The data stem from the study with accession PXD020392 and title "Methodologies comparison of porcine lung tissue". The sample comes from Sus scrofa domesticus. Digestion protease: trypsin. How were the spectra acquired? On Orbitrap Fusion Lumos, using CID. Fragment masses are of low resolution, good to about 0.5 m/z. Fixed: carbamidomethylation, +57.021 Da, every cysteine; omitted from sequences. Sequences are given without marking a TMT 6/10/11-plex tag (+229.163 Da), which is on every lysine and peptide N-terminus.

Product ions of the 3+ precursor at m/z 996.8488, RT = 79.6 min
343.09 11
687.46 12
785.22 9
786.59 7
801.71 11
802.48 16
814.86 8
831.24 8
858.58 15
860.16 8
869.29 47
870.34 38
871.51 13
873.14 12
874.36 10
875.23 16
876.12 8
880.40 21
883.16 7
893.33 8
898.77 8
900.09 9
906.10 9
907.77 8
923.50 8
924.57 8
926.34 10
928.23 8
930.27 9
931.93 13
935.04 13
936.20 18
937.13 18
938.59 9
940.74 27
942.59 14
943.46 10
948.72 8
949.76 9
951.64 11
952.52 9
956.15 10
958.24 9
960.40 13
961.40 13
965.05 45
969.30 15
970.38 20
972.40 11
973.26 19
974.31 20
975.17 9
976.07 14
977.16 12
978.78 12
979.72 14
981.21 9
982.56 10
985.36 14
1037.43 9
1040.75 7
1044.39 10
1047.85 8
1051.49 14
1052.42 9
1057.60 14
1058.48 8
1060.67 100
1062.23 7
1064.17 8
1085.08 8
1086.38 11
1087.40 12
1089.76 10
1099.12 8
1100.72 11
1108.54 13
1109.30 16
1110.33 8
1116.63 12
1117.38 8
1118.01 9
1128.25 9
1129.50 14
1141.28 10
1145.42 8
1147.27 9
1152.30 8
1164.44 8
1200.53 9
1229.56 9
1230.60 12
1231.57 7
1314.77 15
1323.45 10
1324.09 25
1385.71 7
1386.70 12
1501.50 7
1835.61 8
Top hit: LPGAWDPAAHQ(+0.98)GGDGVLLEGELVDVSR, moderate
Observed mass: 2987.525 Da
Peak assignments: 343.09 -> b1 or y3-H2O | 802.48 -> b14++ | 831.24 -> b15++ | 869.29 -> b6 | 880.40 -> b16++ | 883.16 -> y26+++ | 928.23 -> b17-H2O++ | 1037.43 -> b8 | 1060.67 -> y21++ | 1108.54 -> b9 | 1116.63 -> y10 | 1118.01 -> y22++ | 1229.56 -> y11 | 1314.77 -> b24++ or y26-H2O++ | 1324.09 -> y26++ | 1385.71 -> y13